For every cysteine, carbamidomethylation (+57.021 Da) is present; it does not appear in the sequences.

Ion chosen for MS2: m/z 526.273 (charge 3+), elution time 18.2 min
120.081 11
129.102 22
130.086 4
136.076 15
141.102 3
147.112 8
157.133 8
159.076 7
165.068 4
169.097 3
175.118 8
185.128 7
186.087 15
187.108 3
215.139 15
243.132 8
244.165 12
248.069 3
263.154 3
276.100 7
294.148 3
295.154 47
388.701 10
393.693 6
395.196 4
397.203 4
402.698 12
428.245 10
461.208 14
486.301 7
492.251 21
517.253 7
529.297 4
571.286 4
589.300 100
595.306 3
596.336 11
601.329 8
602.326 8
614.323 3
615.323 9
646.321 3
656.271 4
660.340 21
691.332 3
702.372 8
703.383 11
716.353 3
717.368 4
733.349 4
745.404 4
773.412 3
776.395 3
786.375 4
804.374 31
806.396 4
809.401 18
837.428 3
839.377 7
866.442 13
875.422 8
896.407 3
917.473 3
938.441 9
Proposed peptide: unknown
Neutral mass: 1575.797 Da

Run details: The digesting enzyme was trypsin. Fragmentation mode: HCD.